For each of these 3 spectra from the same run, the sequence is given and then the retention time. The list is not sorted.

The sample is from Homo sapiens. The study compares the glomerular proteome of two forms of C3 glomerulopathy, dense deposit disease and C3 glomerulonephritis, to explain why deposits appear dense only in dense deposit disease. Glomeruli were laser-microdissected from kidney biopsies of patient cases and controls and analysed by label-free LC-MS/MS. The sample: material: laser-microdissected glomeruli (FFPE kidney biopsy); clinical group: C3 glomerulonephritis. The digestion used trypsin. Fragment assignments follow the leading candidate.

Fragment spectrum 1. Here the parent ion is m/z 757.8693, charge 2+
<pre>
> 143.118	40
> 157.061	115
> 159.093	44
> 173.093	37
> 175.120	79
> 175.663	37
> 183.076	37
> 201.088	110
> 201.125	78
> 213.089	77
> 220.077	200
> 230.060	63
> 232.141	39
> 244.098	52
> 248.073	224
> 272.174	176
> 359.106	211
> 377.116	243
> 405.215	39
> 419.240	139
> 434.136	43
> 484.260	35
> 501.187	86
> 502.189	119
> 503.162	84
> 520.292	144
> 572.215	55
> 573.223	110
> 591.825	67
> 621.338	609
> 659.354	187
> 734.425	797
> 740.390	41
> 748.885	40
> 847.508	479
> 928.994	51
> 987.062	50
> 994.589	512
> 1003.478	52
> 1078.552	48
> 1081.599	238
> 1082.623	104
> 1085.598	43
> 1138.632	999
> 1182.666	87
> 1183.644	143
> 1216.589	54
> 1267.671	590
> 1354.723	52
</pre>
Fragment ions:
* 175.12 = y1
* 220.08 = a2
* 230.06 = b2-H2O
* 248.07 = b2
* 272.17 = y2
* 359.11 = b3-H2O
* 377.12 = b3
* 405.22 = int(GSFL)
* 419.24 = y3
* 434.14 = b4
* 503.16 = b5-H2O
* 520.29 = y4
* 621.34 = y5
* 734.43 = y6
* 847.51 = y7
* 994.59 = y8
* 1081.60 = y9
* 1138.63 = y10
* 1267.67 = y11
* 1354.72 = y12
Candidate: C[+57.0215]SEGSFLLTTFPR
Match confidence: high, 99%
RT (min): 65.4

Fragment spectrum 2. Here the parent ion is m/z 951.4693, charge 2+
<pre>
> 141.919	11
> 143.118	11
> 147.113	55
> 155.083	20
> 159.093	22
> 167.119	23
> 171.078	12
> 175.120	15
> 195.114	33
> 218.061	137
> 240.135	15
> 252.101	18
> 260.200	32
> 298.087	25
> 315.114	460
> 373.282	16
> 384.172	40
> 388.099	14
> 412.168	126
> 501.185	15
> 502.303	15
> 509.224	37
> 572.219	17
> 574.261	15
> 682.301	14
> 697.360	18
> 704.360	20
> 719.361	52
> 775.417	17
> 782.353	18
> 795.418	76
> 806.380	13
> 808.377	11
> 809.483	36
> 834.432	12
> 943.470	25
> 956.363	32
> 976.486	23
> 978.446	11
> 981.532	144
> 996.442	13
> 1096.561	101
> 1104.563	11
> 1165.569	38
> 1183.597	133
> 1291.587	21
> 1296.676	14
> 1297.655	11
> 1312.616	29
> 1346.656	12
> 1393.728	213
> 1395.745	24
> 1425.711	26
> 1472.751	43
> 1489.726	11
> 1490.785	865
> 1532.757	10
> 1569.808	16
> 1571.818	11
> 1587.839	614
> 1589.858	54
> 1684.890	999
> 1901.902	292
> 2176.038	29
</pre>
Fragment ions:
* 147.11 = y1
* 155.08 = int(GP)
* 167.12 = int(PP-CO)
* 195.11 = int(PP)
* 218.06 = b2
* 260.20 = y2
* 315.11 = b3
* 373.28 = y3
* 384.17 = a4
* 412.17 = b4
* 502.30 = int(PPPPI)
* 509.22 = b5
* 719.36 = b7
* 809.48 = y7
* 834.43 = y16-NH3^2+
* 978.45 = b10
* 981.53 = y9
* 1096.56 = y10
* 1183.60 = y11
* 1296.68 = y12
* 1393.73 = y13
* 1490.79 = y14
* 1587.84 = y15
* 1684.89 = y16
Candidate: C[+57.0215]GPPPPISN[+0.9840]GDTTSFLLK
Match confidence: high, 99%
RT (min): 58.2

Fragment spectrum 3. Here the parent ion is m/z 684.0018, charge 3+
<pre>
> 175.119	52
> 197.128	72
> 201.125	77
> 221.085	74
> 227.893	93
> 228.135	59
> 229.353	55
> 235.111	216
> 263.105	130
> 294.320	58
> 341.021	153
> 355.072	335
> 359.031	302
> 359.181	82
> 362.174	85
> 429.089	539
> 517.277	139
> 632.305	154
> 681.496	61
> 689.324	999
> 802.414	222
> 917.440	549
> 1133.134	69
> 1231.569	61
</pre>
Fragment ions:
* 175.12 = y1
* 201.13 = int(SL)
* 228.14 = int(NL)
* 235.11 = a2
* 263.11 = b2
* 362.17 = b3
* 517.28 = y4
* 632.31 = y5
* 689.32 = y6
* 802.41 = y7
* 917.44 = y8
* 1231.57 = b11-NH3
Candidate: DFVMNLVNSLDIGN[+0.9840]DNIR
Match confidence: fairly high, 95%
RT (min): 85.4